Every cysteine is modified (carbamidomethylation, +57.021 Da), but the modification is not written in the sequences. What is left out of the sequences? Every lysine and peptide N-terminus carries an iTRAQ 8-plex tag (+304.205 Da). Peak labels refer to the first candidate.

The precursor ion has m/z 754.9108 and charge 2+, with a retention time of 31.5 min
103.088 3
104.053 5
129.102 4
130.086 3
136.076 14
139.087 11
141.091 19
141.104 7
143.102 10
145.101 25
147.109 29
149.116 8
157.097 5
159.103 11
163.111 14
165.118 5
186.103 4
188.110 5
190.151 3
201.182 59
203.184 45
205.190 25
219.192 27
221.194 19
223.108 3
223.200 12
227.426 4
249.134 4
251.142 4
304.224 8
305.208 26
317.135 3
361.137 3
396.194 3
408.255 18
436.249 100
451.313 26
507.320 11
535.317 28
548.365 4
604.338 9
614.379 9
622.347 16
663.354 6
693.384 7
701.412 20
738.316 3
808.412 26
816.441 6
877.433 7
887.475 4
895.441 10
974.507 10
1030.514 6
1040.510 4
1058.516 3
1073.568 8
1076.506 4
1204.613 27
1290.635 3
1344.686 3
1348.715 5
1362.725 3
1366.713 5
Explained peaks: 451.313 y1 +K | 614.379 y2 +Y | 701.412 y3 +S | 816.441 y4 +D | 887.475 y5 +A | 974.507 y6 +S | 1073.568 y7 +V | 436.249 b1 +M | 535.317 b2 +V | 622.347 b3 +S | 693.384 b4 +A | 808.412 b5 +D | 895.441 b6 +S | 1058.516 b7 +Y | 604.338 b3-H2O | 877.433 b6-H2O | 1040.510 b7-H2O | 408.255 a1 | 507.320 a2 | 1030.514 a7 | 104.053 imm(M) | 136.076 imm(Y) | 305.208 tag ion
Match: MVSADSYK - confident
Chemical formula: C52[13C]14H109N15[15N]2O20S
Calculated monoisotopic mass: 1507.8166 Da
Error: -6.3 ppm
Bonds covered: 7 of 7
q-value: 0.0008
Organism: Capra hircus
Observed mass: 1507.807 Da
Order not shown by the fragments: none

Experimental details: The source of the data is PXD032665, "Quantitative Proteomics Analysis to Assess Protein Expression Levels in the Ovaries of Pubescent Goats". The analysed material came from Capra hircus. Recorded for this sample: strain: Anhui white goat; material: ovary; itraq mix: prepubertal and pubertal ovaries. Digest: trypsin. Mass spectrometer used: Q Exactive HF.